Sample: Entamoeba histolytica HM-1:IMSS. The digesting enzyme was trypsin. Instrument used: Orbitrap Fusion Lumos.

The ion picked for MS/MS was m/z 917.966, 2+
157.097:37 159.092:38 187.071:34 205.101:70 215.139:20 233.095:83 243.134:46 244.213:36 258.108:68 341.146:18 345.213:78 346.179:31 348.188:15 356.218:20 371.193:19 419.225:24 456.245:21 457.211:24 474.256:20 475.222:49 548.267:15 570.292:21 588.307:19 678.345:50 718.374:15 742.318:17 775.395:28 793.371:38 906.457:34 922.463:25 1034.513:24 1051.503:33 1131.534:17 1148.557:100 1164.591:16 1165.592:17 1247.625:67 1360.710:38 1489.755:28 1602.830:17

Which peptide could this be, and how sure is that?
TMLELVNQLDGFEPTK - firm, 99%

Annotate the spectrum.
m/z 345.213: y3 +PTK
m/z 474.256: y4 +E
m/z 678.345: y6 +GF
m/z 793.371: y7 +D
m/z 906.457: y8 +L
m/z 1034.513: y9 +Q
m/z 1148.557: y10 +N
m/z 1247.625: y11 +V
m/z 1360.710: y12 +L
m/z 1489.755: y13 +E
m/z 1602.830: y14 +L
m/z 233.095: b2 +TM
m/z 346.179: b3 +L
m/z 475.222: b4 +E
m/z 588.307: b5 +L
m/z 456.245: y4-H2O
m/z 1131.534: y10-NH3
m/z 457.211: b4-H2O
m/z 570.292: b5-H2O
m/z 205.101: a2
m/z 215.139: internal LE-CO
m/z 243.134: internal LE
m/z 356.218: internal LEL
Looks chimeric with: DAAISAGAPENC[Carbamidomethyl]IQWIEFGGIEASNK (3+, m/z 916.77): b2 187.071, b3 258.108, y3 348.188, b4 371.193, y4 419.225, y5 548.267, y7 718.374, y8 775.395, y9 922.463, y10 1051.503, y11 1164.591